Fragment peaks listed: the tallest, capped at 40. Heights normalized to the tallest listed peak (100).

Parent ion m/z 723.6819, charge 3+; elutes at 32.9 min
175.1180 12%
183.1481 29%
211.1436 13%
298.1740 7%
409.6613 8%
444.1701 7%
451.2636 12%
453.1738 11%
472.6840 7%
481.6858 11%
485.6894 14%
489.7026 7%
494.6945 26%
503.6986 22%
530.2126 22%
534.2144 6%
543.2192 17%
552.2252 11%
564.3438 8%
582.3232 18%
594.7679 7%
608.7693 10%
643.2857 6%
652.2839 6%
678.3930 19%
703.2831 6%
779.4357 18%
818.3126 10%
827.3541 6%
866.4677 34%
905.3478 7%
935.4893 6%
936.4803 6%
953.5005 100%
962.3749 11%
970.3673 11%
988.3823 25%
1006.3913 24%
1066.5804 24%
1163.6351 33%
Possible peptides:
* GDQQHHDSTPLSSTNLYIR - secure, 99%
Formula: C91H141N29O33
Calculated mass: 2168.0247 Da
Share of listed intensity explained: 83%
Bond coverage: 12 of 18
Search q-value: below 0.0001
Taxon: Caenorhabditis elegans
Order taken from the database: G1-H6, Y17-I18
Fragment assignments:
mz,ion
175.1180,y1 +R
451.2636,y3 +YI
564.3438,y4 +L
678.3930,y5 +N
779.4357,y6 +T
866.4677,y7 +S
953.5005,y8 +S
1066.5804,y9 +L
1163.6351,y10 +P
582.3232,y10^2+
703.2831,b6
818.3126,b7 +D
409.6613,b7^2+
905.3478,b8 +S
453.1738,b8^2+
1006.3913,b9 +T
503.6986,b9^2+
552.2252,b10^2+ +P
608.7693,b11^2+ +L
652.2839,b12^2+ +S
935.4893,y8-H2O
936.4803,y8-NH3
444.1701,b8-H2O^2+
988.3823,b9-H2O
494.6945,b9-H2O^2+
543.2192,b10-H2O^2+
183.1481,internal PL-CO
211.1436,internal PL
298.1740,internal PLS

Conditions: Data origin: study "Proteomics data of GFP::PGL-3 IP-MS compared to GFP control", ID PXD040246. Source species: Caenorhabditis elegans. The digestion used trypsin. Fragmentation: HCD; instrument: Orbitrap Exploris 480.